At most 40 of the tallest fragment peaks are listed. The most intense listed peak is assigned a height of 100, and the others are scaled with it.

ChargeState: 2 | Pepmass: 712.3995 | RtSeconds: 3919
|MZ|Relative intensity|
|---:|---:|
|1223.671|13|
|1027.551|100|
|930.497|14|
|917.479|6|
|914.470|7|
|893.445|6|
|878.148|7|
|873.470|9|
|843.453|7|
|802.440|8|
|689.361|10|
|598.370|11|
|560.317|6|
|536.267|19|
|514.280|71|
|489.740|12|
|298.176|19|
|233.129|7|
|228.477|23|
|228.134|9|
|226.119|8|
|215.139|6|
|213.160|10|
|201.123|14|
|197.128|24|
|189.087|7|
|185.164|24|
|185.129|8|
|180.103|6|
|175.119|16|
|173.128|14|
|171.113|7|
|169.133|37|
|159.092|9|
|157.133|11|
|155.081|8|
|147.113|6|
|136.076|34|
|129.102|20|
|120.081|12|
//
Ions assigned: {"internal-PG": 155.081, "internal-AL-CO": 157.133, "internal-PV-CO": 169.133, "internal-VA": 171.113, "a2": 173.128, "y1": 175.119, "internal-AL": 185.129, "internal-PV": 197.128, "b2": 201.123, "internal-PGA": 226.119, "internal-QV": 228.134, "b3": 298.176, "y10++": 514.280, "y5": 560.317, "y6": 689.361, "y7": 802.440, "y8": 873.470, "y9": 930.497, "y10": 1027.551, "y12": 1223.671}
Top hit: SLPVPGALEQVASR
Confidence in the match: near certain
Close rivals: n/a
Modified residues: none | Elemental formula: C62H106N18O20 | Calculated mass: 1422.7831 Da | Error: +1.0 ppm | Matched intensity: 63% | Order not fixed by the main ion series: S1-L2, Q10-S13

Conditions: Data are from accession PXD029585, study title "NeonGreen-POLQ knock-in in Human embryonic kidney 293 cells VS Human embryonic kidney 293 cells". The biological material was derived from Homo sapiens. Sample conditions: strain: HEK-293T; material: nuclear extract; extract: mNeonGreen-Trap immunoprecipitation. Cleaved with trypsin. The fragmentation method was HCD, and the measurements were made on Orbitrap Exploris 480.